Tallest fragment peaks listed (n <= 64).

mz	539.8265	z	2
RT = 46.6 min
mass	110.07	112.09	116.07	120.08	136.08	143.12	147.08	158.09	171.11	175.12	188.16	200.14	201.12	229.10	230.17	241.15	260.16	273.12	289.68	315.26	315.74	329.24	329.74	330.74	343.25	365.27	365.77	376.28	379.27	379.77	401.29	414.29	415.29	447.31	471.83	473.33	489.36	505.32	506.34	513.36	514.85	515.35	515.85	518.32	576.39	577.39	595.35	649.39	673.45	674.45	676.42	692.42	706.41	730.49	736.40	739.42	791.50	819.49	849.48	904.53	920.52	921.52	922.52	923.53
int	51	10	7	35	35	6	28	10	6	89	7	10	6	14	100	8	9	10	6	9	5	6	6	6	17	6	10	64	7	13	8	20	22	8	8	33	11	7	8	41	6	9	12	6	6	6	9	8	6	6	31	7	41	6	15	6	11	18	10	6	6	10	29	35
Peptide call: [TMT6plex]-LAVYIDR
Assignment confidence: firm
Precursor error: -0.1 ppm; Explained intensity: 37%; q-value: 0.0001; From protein: Prelamin-A/C (Lmna, P48678); Location: 42-48; Taxon: Mus musculus
Matched peaks: 112.09: immonium R-NH3 | 136.08: immonium Y | 158.09: y1-NH3 | 175.12: y1 | 230.17: cleaved tag | 273.12: y2-NH3 | 315.26: a1 | 343.25: b1 | 414.29: b2 | 513.36: b3 | 676.42: b4 | 736.40: y6 | 904.53: b6

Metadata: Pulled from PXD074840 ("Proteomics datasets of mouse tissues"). Material from Mus musculus was analysed. Digestion enzyme: trypsin. Spectra were recorded on Orbitrap Exploris 240 using HCD fragmentation.